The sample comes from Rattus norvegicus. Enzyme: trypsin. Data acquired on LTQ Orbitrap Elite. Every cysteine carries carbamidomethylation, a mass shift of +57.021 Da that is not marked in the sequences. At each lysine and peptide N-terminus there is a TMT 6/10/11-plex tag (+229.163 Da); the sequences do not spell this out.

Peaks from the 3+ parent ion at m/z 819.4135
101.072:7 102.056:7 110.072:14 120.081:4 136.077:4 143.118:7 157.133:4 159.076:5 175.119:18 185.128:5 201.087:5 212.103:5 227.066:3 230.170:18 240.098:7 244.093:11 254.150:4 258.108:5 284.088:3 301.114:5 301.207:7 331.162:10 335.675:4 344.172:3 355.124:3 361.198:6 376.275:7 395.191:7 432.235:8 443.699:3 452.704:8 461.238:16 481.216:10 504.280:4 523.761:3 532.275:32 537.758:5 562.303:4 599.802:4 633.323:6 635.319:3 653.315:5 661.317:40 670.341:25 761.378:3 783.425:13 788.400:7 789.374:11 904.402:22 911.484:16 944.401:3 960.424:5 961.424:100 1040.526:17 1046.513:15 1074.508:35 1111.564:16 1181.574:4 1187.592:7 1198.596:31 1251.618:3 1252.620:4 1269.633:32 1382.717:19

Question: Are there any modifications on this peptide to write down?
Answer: No, nothing to report.

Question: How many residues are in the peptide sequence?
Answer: A total of 20 residues.

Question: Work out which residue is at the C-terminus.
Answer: R (arginine).

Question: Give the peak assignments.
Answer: 101.072 (Imm-Q) | 102.056 (Imm-E) | 110.072 (Imm-H) | 157.133 (int. LA-CO) | 159.076 (int. AS) | 175.119 (y1) | 185.128 (int. LA) | 201.087 (int. AE) | 230.170 (intact tag) | 240.098 (int. EQ-H2O) | 244.093 (int. QD) | 258.108 (int. EQ) | 301.114 (int. QDG) | 301.207 (b1) | 335.675 (y5(2+)) | 344.172 (y2-NH3) | 361.198 (y2) | 432.235 (y3) | 461.238 (b2) | 504.280 (a3) | 532.275 (b3) | 599.802 (y10(2+)) | 633.323 (a4) | 635.319 (y11(2+)) | 653.315 (y5-NH3) | 661.317 (b4) | 670.341 (y5) | 761.378 (a5) | 783.425 (y6) | 789.374 (b5) | 904.402 (b6) | 911.484 (y7) | 944.401 (b7-NH3) | 961.424 (b7) | 1040.526 (y8) | 1046.513 (a8) | 1074.508 (b8) | 1111.564 (y9) | 1181.574 (y10-NH3) | 1187.592 (b9) | 1198.596 (y10) | 1251.618 (y11-H2O) | 1252.620 (y11-H2O isotope) | 1269.633 (y11) | 1382.717 (y12)

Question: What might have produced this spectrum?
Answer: ACAEQDGILASAEQLHTAWR
Estimated probability: 0.99

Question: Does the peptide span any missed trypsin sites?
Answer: It has none.

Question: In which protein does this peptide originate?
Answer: Hyaluronan and proteoglycan link protein 4 (Hapln4, A0ABK0LGA2), residues 294 to 313.